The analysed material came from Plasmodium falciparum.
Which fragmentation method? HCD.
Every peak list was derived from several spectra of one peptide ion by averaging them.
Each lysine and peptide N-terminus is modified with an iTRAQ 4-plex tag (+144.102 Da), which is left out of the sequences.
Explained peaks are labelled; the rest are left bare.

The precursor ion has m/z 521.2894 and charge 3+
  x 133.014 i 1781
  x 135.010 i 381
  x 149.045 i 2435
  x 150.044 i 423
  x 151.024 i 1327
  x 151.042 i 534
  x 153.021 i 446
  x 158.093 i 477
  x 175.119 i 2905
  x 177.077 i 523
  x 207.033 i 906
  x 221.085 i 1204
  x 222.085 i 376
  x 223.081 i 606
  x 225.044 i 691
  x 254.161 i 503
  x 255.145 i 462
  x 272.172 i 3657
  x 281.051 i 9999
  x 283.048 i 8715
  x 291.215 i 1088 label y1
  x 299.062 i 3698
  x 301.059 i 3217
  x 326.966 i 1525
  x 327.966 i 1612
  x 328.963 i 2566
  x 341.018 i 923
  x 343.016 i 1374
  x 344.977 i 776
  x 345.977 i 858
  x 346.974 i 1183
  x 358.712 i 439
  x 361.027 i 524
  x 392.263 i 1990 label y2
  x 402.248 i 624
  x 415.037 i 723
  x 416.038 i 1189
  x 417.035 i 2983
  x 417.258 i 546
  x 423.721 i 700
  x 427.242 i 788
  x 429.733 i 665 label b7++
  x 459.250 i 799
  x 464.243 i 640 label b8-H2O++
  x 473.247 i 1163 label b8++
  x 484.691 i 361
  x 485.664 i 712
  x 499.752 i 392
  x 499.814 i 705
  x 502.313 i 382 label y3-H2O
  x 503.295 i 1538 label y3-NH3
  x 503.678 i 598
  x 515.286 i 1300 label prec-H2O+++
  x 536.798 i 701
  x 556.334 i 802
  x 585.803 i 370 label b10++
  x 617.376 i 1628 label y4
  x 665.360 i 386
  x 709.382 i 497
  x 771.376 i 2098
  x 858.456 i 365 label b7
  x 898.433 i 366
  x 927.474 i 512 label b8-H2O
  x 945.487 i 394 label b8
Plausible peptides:
1. QRESVGGSPQTK [0.90]
PTMs: only the fixed ones
Elemental formula: C59[13C]6H112N20[15N]2O22
Calculated monoisotopic mass: 1560.8464 Da
Explained intensity: 14%
Backbone bonds with an ion: 4 of 11